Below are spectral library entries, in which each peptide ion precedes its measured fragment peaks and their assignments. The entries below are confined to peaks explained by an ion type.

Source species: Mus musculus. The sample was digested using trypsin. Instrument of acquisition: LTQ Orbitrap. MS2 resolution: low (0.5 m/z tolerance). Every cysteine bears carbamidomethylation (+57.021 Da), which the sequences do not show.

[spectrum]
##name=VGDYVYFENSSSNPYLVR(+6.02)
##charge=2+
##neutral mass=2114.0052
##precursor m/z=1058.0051
Mass	I(rel)	annotation
435.2	9	b4
516.3	18	b5-H2O
534.2	9	b5
653.5	100	y5
654.6	18	y5 isotope
767.5	35	y6
844.5	10	b7
854.5	21	y7
941.6	31	y8
973.4	10	b8
1028.6	17	y9
1049.1	18	p-H2O++
1142.6	39	y10
1143.7	10	y10 isotope
1157.4	10	b10-NH3
1271.6	36	y11
1272.7	13	y11 isotope
1418.7	42	y12
1444.5	16	b13-H2O
1445.6	17	b13-NH3
1462.6	36	b13
1581.7	65	y13
1934.7	19	b17
1935.8	14	b17 isotope
Posterior probability: 0.99

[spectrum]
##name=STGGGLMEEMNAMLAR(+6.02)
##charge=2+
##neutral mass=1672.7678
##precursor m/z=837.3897
Mass	I(rel)	annotation
252.3	6	y2
365.4	24	y3
455.4	10	b6-H2O
496.4	34	y4
567.4	19	y5
586.3	15	b7-H2O
681.4	40	y6
714.8	6	y13++
733.3	7	b8
743.4	18	y14++
812.5	45	y7
828.6	46	p-H2O++
941.6	55	y8
1070.6	100	y9
1178.4	12	b12
1201.7	97	y10
1291.5	11	b13-H2O
1309.5	19	b13
1314.6	8	y11
1422.6	15	b14
1493.6	14	b15
Posterior probability: 0.99